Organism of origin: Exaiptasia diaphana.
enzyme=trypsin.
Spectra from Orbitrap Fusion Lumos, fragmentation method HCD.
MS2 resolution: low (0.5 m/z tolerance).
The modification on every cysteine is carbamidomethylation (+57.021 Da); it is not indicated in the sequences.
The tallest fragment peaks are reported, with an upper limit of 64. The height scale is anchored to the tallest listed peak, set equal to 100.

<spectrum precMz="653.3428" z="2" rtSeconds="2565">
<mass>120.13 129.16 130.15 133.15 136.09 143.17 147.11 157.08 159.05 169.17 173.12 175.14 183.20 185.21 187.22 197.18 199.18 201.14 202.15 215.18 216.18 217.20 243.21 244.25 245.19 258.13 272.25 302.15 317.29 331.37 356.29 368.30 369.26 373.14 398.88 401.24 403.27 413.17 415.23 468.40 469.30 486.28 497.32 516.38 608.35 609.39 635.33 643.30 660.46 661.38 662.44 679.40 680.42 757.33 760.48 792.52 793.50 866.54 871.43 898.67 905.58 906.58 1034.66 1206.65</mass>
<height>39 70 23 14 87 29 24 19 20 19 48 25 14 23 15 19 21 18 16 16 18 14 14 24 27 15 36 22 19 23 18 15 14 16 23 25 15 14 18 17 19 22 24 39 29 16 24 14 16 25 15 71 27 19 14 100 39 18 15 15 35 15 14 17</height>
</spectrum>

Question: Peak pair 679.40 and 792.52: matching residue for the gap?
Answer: Between the peaks lies a gap of 113.12, matching leucine or isoleucine (L/I), for which the residue mass is 113.08.

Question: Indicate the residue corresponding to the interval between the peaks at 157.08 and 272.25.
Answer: The gap comes to 115.17. The residue that fits is aspartate (D), residue mass 115.03.

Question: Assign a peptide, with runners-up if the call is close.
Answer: VGDEILYINNR
ID confidence: firm

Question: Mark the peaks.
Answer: 129.16 is a2 | 136.09 is immonium Y | 157.08 is b2 | 175.14 is y1 | 244.25 is a3 | 272.25 is b3 | 373.14 is a4 | 401.24 is b4 | 403.27 is y3 | 486.28 is a5 | 516.38 is y4 | 679.40 is y5 | 680.42 is y5 isotope | 792.52 is y6 | 793.50 is y6 isotope | 905.58 is y7 | 906.58 is y7 isotope | 1034.66 is y8 | 1206.65 is y10

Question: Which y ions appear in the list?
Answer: y1, y3, y4, y5, y6, y7, y8 and y10.

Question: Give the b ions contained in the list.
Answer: b2, b3 and b4.

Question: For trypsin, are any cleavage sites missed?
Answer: It has none.